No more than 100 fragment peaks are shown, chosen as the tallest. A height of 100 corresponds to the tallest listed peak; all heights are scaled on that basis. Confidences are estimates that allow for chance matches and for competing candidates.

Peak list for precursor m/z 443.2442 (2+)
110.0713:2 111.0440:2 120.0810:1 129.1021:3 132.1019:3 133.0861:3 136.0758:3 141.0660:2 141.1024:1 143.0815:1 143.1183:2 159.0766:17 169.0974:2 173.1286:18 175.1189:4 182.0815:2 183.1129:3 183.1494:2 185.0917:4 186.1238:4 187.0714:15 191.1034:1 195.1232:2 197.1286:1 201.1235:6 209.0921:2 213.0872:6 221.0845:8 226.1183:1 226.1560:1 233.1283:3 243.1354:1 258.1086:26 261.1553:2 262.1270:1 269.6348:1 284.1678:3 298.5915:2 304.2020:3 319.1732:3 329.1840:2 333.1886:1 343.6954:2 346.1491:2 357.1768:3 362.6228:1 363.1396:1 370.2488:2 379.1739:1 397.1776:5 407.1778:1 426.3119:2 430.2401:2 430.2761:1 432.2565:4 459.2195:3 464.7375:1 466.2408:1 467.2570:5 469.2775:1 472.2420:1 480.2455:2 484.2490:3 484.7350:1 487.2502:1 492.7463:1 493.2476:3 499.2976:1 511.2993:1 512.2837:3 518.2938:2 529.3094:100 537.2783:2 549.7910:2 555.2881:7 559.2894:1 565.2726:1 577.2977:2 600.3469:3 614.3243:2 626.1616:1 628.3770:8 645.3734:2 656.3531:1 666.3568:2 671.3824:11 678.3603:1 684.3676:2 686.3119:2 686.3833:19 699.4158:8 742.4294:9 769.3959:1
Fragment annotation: y5 (529.3094) | b3 (258.1086) | LS-CO internal (173.1286) | a2 (159.0766) | b2 (187.0714) | y7 (699.4158) | y6 (628.3770) | LS internal (201.1235) | y1 (175.1189) | y4 (432.2565) | y3 (319.1732) | b4 (357.1768) | LS-H2O internal (183.1129) | y5-NH3 (512.2837) | a4 (329.1840) | AA internal (143.0815) | VP internal (197.1286) | y5-H2O (511.2993)
Suggested sequence: DAAVPLSGR
Confidence in the match: almost certain, 99%
Modified residues: none; Formula: C37H64N12O13; Theoretical neutral mass: 884.4716 Da; Intensity explained: 53%; Bond coverage: 6 of 8; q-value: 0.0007; Residues whose order the peaks leave open: D1-A2, S7-G8

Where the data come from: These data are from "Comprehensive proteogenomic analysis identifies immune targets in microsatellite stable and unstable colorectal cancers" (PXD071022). Material from Homo sapiens was analysed. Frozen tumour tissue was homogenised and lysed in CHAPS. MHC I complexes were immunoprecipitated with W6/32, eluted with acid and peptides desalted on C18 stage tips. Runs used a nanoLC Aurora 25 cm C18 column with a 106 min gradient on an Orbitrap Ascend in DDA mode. The peptides went into the measurement without being digested by a protease. The peptides were measured on Orbitrap Ascend.